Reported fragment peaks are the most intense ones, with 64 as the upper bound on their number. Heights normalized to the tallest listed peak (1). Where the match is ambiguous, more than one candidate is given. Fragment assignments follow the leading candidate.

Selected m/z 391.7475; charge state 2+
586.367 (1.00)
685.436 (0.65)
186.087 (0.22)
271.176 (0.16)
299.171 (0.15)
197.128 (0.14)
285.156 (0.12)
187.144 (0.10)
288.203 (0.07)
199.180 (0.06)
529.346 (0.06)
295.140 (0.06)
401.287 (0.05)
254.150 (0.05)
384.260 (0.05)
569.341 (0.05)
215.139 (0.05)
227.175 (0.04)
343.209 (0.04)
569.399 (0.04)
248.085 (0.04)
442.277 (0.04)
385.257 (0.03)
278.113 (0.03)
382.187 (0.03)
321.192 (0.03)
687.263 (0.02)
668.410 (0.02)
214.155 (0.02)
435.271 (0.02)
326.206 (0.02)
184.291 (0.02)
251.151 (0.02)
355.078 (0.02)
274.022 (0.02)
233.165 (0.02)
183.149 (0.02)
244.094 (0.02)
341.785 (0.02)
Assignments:
288.203	y2 +LR
401.287	y3 +I
271.176	y2-NH3
384.260	y3-NH3
Suggested sequence: [-17.0265]-QAKAILR [strong]
PTMs: cyclisation to pyroglutamate on the N-terminus; Calculated monoisotopic mass: 781.4810 Da; Precursor error: -0.7 ppm; From protein: Large ribosomal subunit protein uL22 (rplV, Q8KAH7); Residues: 2-8; Observed mass: 781.480 Da

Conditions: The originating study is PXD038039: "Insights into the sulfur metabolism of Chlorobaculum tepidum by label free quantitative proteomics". Sample organism: Chlorobaculum tepidum TLS. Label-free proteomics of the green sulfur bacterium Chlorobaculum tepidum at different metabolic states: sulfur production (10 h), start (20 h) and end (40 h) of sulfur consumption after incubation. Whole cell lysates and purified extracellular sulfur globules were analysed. The sample: material: whole cell lysate; time: 40 hours post incubation. Digested with trypsin. Which fragmentation method? HCD.